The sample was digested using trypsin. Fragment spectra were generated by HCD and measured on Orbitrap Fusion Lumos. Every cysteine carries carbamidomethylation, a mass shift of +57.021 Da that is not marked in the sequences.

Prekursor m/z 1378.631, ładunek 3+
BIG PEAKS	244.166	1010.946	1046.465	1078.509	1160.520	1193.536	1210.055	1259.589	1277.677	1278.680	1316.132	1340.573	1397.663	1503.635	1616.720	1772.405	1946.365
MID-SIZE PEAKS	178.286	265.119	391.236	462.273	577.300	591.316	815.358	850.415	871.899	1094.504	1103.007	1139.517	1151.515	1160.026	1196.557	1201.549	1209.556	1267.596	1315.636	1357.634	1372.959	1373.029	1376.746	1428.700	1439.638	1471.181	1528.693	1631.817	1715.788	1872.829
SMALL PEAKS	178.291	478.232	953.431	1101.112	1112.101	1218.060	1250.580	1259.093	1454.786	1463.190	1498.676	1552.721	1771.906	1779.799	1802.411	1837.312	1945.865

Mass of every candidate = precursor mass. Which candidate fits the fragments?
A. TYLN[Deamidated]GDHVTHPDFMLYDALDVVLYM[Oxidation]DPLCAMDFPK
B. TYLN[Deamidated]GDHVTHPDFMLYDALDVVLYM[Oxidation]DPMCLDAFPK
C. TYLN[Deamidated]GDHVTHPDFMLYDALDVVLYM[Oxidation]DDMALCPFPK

Selected: B, TYLN[Deamidated]GDHVTHPDFMLYDALDVVLYM[Oxidation]DPMCLDAFPK.

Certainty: very likely, 85%
Marked peaks:
b20^2: 1160.52
b22^2: 1259.59
y9: 1078.51
b21^2: 1210.06
y12: 1503.64
b23^2: 1316.13
y11: 1340.57
y2: 244.17
y13: 1616.72
y10: 1193.54
b33^2+i: 1946.37
b18^2: 1046.47
b17^2: 1010.95
b24^2: 1397.66
y14: 1715.79
b19^2: 1103.01
y3: 391.24
b26^2: 1528.69
b25^2: 1471.18
b15^2: 871.90
b10: 1139.52
y4: 462.27
y12-64: 1439.64
y5: 577.30
b14^2: 815.36
y20^2: 1196.56
b20-18^2: 1151.52
y7: 850.42
precursor-17^3: 1372.96
b2: 265.12
b21-17^2: 1201.55
b22-18^2: 1250.58
b33^2: 1945.87
b16^2: 953.43
y13-64: 1552.72
b13: 1498.68